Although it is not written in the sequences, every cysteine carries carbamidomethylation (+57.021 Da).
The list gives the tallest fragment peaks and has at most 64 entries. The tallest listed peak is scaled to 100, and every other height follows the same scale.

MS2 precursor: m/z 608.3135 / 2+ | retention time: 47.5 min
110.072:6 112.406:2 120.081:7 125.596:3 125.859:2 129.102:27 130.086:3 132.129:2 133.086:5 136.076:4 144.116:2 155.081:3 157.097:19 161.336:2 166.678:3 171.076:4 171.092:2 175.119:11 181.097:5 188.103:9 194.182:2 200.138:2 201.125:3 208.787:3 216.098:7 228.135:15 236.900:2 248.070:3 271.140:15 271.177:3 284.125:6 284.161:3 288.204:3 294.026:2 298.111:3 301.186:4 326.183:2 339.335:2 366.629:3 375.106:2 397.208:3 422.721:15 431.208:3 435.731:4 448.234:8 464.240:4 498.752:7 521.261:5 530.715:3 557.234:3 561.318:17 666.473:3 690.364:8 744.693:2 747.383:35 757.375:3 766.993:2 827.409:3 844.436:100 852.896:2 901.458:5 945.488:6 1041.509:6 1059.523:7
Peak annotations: y7 (844.436), y6 (747.383), a1 (129.102), b1 (157.097), y4 (561.318), y7^2 (422.721), b2 (271.140), y1 (175.119), internal-NT-CO (188.103), y5 (690.364), y3 (448.234), y9 (1059.523), internal-NT (216.098), b9 (1041.509), internal-PGE (284.125), y8 (945.488), y9-H2O^2 (521.261), y8-H2O^2 (464.240), y2-NH3 (271.177), y7-NH3 (827.409), internal-PGEL (397.208), y2 (288.204), internal-PG (155.081), y3-NH3 (431.208)
Top candidate: (carb)-LNTPGELCIR
Reliability: confident, 99%
Calculated mass: 1214.6078 Da
Precursor error: +3.9 ppm
Cleavages seen: 9 of 9
Organism: Homo sapiens
Neutral mass: 1214.612 Da
Stretches of unproven order: none

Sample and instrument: Sample: Homo sapiens. Sample details: clinical group: histologically normal; time: adult; material: kidney; extract: basic reversed-phase peptide fractionation; method: basic reversed-phase fractionation, LTQ Orbitrap Velos; fraction: 08. The proteins had been digested by trypsin. Fragmentation by HCD.